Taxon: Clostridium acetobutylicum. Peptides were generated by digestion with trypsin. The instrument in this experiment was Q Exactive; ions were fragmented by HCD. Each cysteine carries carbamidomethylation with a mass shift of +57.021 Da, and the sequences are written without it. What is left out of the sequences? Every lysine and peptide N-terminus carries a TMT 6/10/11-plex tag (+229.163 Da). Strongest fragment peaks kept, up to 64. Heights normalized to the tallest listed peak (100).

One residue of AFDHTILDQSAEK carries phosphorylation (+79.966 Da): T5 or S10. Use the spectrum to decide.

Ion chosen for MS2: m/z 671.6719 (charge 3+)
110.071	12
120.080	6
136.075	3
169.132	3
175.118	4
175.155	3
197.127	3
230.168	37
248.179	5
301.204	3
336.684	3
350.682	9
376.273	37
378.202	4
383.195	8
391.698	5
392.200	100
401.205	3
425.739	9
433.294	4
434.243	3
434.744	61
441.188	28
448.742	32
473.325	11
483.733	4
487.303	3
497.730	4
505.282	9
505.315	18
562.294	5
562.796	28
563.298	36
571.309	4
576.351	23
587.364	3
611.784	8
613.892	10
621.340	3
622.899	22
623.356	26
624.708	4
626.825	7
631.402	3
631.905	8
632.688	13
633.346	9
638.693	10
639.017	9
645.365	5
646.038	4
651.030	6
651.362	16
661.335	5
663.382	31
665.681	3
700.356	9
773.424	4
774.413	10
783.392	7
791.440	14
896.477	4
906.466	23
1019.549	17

The modification is placed on T5, which gives AFDHT(ph)ILDQSAEK. The modification must be on T5, not on S10, to fit b5^2 at 441.188, y4 at 663.382 and y6 at 906.466.

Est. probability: 99%
Fragment annotation: 110.07 [immonium H] | 120.08 [immonium F] | 230.17 [cleaved tag] | 301.20 [b1] | 350.68 [b4^2] | 376.27 [y1] | 392.20 [b5-H3PO4^2] | 441.19 [b5^2] | 448.74 [b6-H3PO4^2] | 487.30 [y2-H2O] | 497.73 [b6^2] | 505.28 [b7-H3PO4^2] | 505.32 [y2] | 562.80 [b8-H3PO4^2] | 563.30 [b3] | 576.35 [y3] | 611.78 [b8^2] | 626.83 [b9-H3PO4^2] | 639.02 [precursor-H3PO4^3] | 663.38 [y4] | 700.36 [b4] | 773.42 [y5-H2O] | 774.41 [y5-NH3] | 783.39 [b5-H3PO4] | 791.44 [y5] | 896.48 [b6-H3PO4] | 906.47 [y6] | 1019.55 [y7]